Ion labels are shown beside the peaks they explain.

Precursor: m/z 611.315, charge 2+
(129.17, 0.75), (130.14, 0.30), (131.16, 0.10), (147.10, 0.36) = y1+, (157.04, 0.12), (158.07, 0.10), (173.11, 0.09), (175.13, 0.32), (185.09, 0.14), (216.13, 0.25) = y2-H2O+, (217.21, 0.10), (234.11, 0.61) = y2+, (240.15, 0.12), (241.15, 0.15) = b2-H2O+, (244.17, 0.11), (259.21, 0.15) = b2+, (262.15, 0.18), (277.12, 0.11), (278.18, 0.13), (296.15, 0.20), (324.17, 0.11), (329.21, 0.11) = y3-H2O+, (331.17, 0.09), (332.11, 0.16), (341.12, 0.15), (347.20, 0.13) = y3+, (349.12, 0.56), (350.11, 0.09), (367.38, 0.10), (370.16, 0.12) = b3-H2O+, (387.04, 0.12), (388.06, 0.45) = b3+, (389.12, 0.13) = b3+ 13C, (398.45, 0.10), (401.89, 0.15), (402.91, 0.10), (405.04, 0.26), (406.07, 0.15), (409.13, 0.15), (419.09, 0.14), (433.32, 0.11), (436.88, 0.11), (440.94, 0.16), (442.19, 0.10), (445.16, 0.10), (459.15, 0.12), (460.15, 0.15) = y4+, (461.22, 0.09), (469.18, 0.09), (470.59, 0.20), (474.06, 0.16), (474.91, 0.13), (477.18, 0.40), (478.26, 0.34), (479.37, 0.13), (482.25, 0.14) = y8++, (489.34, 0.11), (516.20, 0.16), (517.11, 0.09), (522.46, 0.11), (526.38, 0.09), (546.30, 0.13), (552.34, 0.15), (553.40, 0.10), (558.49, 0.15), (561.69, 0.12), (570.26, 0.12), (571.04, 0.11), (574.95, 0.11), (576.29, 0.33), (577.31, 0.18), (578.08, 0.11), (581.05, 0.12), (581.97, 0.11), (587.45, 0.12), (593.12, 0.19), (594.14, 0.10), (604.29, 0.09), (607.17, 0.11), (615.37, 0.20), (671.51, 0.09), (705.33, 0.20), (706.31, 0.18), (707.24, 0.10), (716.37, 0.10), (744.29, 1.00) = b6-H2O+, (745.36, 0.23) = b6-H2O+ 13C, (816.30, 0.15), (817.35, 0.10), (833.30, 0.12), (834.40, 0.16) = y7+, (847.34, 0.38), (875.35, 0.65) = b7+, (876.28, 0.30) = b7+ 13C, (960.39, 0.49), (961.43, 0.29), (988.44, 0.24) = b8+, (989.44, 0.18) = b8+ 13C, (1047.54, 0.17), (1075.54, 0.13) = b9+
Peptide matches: {"[Ammonia-loss]-QFEK[Acetyl]GM[Oxidation]LLSK": "99%"}
PTMs: ammonia loss on the N-terminus, acetylation on K4 and oxidation on M6 | Explained intensity: 30% | Bond coverage: 6 of 9

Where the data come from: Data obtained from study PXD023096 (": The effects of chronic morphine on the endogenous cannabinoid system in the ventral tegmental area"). The sample material stems from Rattus norvegicus. Experimental condition: strain: Sprague Dawley; material: ventral tegmental area tissue; extract: RIPA lysate, SDS-PAGE in-gel trypsin digest. These spectra were measured on Orbitrap Fusion Lumos. MS2 resolution: low (0.5 m/z tolerance).